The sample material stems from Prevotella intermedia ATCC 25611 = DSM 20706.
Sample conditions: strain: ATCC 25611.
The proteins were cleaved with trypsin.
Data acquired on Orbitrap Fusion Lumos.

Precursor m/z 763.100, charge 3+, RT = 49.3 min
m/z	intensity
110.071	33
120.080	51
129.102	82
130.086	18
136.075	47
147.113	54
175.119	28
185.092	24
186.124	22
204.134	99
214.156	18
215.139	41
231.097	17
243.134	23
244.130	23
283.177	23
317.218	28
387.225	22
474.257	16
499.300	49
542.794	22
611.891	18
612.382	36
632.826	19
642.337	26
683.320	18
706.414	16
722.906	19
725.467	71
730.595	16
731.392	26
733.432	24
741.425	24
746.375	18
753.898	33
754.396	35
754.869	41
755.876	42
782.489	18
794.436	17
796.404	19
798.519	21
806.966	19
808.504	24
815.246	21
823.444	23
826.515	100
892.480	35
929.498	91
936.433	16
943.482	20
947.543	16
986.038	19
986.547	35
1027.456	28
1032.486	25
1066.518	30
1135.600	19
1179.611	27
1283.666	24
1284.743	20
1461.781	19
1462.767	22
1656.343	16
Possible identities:
1) RTQIIITPK(+57.02)LDQFMDLIGK (75%)
Fragment annotation:
110.071	33	?
120.080	51	immonium F
129.102	82	y1-H2O
130.086	18	y1-NH3
136.075	47	?
147.113	54	y1
175.119	28	?
185.092	24	?
186.124	22	y2-H2O
204.134	99	y2
214.156	18	?
215.139	41	?
231.097	17	?
243.134	23	?
244.130	23	?
283.177	23	?
317.218	28	y3
387.225	22	?
474.257	16	?
499.300	49	b4
542.794	22	?
611.891	18	?
612.382	36	b5
632.826	19	?
642.337	26	?
683.320	18	?
706.414	16	?
722.906	19	?
725.467	71	b6
730.595	16	?
731.392	26	y12++
733.432	24	?
741.425	24	?
746.375	18	?
753.898	33	?
754.396	35	?
754.869	41	?
755.876	42	?
782.489	18	?
794.436	17	?
796.404	19	?
798.519	21	a7
806.966	19	?
808.504	24	b7-H2O
815.246	21	?
823.444	23	y7
826.515	100	b7
892.480	35	?
929.498	91	b15++
936.433	16	?
943.482	20	?
947.543	16	?
986.038	19	b16++
986.547	35	b16++ 13C
1027.456	28	?
1032.486	25	?
1066.518	30	y9
1135.600	19	?
1179.611	27	y10
1283.666	24	?
1284.743	20	?
1461.781	19	y12
1462.767	22	?
1656.343	16	?